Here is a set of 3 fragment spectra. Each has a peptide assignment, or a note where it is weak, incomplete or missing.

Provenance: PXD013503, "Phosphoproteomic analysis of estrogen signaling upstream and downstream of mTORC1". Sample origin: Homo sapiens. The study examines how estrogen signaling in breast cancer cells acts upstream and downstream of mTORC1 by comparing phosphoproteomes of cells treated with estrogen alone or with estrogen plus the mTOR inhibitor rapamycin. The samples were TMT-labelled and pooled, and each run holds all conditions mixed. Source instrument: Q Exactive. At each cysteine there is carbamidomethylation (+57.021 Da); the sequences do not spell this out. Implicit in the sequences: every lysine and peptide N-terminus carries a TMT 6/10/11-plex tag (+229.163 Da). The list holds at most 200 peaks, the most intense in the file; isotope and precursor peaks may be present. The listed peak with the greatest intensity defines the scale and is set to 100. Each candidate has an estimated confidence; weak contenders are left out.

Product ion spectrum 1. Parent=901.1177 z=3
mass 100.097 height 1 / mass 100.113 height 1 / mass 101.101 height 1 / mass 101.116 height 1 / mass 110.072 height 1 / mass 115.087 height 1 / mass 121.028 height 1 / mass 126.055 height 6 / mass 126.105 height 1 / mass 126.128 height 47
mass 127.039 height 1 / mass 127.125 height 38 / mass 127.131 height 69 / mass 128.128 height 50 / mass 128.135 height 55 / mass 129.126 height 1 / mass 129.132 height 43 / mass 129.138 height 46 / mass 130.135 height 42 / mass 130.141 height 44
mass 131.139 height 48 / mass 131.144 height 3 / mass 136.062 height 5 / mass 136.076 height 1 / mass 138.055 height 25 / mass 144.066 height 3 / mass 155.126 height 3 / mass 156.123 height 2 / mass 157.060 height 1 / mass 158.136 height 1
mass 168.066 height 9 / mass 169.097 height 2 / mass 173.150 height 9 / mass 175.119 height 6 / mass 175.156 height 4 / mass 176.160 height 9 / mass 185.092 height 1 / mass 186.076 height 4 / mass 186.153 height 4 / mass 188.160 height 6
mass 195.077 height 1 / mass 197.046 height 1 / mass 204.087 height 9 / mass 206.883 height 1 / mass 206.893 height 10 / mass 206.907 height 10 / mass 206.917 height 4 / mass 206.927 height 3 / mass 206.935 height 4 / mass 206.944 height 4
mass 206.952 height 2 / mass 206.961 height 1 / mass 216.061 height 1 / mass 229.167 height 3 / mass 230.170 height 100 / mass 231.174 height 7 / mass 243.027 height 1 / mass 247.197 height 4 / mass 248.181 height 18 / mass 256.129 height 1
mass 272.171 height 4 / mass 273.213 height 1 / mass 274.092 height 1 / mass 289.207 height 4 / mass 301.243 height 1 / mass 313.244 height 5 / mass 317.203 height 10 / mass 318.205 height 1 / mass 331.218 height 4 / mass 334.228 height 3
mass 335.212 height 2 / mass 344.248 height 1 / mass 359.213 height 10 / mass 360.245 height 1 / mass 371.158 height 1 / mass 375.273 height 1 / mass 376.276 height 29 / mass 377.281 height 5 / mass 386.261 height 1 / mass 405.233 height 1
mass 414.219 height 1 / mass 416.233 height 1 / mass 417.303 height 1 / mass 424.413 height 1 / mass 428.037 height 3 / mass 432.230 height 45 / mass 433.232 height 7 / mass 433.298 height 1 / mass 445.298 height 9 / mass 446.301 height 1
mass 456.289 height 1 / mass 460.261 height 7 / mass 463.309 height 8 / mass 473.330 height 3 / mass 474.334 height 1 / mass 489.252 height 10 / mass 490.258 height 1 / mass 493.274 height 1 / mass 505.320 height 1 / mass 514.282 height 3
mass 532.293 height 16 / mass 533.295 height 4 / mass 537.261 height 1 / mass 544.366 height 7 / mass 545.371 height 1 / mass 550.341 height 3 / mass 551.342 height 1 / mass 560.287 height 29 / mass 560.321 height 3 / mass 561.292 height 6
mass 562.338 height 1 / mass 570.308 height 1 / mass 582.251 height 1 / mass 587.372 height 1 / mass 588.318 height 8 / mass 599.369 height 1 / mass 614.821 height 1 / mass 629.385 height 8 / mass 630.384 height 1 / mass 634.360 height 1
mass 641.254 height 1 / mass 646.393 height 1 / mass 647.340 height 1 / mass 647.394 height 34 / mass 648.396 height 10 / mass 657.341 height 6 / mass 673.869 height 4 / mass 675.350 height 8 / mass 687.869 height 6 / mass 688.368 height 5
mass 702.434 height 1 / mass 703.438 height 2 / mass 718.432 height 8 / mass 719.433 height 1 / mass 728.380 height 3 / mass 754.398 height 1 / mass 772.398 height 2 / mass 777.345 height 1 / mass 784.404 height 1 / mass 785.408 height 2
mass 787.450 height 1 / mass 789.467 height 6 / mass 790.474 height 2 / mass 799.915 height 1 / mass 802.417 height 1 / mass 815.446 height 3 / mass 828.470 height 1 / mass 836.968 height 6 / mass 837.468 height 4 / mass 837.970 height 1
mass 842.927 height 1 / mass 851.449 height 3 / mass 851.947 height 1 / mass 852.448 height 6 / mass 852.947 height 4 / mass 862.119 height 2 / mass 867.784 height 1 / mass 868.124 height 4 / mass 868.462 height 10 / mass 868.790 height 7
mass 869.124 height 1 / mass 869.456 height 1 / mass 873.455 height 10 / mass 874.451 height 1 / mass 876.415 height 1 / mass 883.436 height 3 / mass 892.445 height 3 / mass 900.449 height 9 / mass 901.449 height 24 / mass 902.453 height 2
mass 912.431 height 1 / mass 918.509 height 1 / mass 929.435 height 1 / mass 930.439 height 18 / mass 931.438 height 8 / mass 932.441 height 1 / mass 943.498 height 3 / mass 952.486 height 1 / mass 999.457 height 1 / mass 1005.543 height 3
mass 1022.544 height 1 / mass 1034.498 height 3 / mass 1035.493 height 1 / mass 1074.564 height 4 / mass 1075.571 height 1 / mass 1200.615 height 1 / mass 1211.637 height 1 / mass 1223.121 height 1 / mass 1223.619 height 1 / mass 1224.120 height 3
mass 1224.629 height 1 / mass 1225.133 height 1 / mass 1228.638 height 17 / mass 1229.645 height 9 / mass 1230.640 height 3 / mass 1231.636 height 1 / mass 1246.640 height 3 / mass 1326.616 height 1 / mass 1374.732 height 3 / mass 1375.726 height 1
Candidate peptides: unassigned

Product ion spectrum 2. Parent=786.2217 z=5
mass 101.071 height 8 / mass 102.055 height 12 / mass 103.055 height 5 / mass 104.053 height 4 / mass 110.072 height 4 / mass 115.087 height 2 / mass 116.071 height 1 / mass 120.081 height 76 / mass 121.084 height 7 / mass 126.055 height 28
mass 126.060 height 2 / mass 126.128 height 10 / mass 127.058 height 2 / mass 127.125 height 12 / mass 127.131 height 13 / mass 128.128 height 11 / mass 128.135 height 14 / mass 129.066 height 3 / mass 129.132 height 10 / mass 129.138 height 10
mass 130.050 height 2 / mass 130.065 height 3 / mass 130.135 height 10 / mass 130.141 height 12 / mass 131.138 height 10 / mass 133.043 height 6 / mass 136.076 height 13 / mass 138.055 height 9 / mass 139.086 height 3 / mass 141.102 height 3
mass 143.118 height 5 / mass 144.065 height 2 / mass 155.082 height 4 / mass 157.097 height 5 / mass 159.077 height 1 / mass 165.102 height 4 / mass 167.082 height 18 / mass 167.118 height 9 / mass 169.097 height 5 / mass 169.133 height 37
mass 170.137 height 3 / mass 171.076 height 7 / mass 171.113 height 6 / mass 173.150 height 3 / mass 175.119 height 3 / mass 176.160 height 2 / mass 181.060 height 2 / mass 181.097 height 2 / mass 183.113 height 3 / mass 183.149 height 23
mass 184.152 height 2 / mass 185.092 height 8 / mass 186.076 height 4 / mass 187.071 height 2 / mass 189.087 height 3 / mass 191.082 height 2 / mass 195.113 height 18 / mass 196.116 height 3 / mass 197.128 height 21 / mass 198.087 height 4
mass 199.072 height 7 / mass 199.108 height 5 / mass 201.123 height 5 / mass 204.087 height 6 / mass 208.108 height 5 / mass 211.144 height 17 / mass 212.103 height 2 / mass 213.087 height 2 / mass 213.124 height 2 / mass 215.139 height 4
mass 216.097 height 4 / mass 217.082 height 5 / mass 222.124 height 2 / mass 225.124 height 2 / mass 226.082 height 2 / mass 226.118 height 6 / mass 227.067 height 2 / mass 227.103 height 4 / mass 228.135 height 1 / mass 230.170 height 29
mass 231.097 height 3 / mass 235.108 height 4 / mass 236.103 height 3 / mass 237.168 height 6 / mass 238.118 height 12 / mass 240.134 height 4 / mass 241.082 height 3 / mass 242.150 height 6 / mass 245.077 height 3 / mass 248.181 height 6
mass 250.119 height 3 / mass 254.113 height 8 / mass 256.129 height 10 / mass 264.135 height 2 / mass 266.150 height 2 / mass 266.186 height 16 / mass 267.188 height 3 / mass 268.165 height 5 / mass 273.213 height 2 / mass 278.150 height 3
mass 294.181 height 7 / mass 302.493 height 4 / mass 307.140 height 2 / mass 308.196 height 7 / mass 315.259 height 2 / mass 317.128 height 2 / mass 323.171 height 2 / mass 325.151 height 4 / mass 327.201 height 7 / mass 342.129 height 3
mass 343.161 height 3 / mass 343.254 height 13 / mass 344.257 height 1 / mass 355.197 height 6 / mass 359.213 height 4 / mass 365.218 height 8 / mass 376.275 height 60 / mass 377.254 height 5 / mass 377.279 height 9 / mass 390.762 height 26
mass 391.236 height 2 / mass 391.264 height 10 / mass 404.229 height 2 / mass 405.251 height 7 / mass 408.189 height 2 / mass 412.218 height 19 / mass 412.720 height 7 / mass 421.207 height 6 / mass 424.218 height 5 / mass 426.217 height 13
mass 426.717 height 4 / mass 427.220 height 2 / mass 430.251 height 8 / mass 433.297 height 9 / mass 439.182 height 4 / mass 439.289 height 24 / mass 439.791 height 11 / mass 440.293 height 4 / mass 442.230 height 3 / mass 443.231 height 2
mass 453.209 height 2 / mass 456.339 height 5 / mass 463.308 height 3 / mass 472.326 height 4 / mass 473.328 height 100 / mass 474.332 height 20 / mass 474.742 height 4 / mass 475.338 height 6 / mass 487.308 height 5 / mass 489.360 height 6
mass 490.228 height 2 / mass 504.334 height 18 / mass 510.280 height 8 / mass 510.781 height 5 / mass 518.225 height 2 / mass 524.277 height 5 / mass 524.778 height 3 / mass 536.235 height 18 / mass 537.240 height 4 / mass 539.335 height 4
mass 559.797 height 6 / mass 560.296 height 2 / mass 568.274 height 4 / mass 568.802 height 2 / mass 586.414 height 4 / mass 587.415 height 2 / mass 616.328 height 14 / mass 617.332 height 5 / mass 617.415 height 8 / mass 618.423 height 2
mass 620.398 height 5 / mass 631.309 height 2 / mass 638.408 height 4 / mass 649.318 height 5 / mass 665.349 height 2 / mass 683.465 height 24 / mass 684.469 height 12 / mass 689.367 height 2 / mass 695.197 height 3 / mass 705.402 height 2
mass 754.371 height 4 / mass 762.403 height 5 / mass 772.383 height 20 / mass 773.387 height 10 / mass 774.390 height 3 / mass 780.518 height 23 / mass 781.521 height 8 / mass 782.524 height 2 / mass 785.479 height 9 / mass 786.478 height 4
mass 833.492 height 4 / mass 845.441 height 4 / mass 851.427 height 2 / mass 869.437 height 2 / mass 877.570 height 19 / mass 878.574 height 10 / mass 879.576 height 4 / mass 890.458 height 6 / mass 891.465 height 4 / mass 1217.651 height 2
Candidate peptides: no confident match

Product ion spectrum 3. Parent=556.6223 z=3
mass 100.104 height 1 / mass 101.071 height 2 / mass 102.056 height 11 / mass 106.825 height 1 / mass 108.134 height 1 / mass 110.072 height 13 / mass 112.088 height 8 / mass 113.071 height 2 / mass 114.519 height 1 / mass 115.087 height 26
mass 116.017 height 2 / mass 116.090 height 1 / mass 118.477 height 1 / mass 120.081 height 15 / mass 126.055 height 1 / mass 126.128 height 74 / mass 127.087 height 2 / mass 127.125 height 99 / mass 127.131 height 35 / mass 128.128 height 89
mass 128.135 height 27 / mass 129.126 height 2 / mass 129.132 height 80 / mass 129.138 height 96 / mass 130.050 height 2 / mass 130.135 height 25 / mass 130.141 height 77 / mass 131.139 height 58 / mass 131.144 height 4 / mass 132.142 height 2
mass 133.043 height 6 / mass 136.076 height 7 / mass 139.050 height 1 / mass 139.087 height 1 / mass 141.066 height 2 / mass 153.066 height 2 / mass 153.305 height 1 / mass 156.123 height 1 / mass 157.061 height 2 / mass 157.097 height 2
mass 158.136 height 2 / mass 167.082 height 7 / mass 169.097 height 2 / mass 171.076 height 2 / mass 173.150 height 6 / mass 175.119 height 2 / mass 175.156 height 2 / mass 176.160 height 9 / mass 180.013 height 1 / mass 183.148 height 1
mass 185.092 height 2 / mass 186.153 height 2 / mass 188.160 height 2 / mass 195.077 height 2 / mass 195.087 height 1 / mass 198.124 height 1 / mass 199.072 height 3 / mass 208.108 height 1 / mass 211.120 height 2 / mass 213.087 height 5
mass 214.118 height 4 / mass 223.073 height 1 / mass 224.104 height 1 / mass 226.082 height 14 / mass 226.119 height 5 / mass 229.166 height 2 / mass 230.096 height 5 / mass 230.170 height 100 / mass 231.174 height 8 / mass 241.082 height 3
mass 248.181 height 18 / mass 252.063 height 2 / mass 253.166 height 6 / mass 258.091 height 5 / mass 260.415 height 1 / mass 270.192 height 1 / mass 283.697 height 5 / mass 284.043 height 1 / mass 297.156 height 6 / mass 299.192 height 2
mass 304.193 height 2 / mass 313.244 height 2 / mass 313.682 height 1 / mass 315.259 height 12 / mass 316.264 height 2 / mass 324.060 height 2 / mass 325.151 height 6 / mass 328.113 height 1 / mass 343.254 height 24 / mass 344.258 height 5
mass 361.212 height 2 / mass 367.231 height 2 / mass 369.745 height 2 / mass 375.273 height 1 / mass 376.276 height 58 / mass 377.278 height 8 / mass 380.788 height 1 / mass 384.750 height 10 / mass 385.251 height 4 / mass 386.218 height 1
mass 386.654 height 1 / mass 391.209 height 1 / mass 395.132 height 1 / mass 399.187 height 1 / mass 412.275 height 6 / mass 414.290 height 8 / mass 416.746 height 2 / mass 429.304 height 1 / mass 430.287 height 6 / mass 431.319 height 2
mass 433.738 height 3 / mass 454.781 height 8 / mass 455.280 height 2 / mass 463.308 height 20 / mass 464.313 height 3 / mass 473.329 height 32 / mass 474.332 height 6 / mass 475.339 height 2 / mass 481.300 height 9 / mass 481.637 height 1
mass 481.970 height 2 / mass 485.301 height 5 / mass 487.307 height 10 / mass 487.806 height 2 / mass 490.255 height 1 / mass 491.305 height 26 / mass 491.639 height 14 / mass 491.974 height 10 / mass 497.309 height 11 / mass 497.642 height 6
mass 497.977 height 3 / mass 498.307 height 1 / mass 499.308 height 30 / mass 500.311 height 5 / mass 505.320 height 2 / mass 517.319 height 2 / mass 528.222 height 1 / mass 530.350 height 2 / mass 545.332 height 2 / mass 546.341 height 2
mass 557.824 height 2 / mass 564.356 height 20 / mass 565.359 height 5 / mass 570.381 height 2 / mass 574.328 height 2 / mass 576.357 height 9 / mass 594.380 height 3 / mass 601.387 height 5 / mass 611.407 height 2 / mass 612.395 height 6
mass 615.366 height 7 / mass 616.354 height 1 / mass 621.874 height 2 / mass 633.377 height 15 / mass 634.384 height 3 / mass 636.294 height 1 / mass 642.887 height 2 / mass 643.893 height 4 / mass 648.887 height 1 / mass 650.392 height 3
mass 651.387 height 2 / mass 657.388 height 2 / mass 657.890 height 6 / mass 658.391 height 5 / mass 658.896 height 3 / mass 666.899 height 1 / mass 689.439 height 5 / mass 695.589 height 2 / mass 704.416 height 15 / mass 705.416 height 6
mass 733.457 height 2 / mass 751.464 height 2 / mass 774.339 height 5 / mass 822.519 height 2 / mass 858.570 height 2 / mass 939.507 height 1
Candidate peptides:
  LSS(ph)LRAS(ph)TSK, probability 90%
  LS(ph)SLRAS(ph)TSK, probability 5%
Too few site-determining ions to place the modification firmly.
Bonds covered: 6 of 9
Source protein: Small ribosomal subunit protein eS6 (RPS6, P62753)
Labelled peaks for the first candidate: immonium R-NH3 (112.088); reporter ion (126.128); reporter ion (127.125); reporter ion (127.131); reporter ion (128.128); reporter ion (128.135); reporter ion (129.126); reporter ion (129.132); reporter ion (129.138); reporter ion (130.135); reporter ion (130.141); reporter ion (131.139); reporter ion (131.144); reporter ion M+1 (132.142); cleaved tag (230.170); cleaved tag M+1 (231.174); a1 (315.259); a1 M+1 (316.264); b1 (343.254); b1 M+1 (344.258); y1 (376.276); y1 M+1 (377.278); b5-H3PO4^2 (384.750); b5-H3PO4^2 M+1 (385.251); b2-H2O (412.275); b2 (430.287); b5^2 (433.738); y2 (463.308); y2 M+1 (464.313); y7-H3PO4^2 (487.307); y7-H3PO4^2 M+1 (487.806); b3-H3PO4 (499.308); b3-H3PO4 M+1 (500.311); y3-H2O (546.341); y3 (564.356); y3 M+1 (565.359); b4-H3PO4 (612.395); y4-H3PO4 (633.377); y4-H3PO4 M+1 (634.384); y5-H3PO4 (704.416); y5-H3PO4 M+1 (705.416)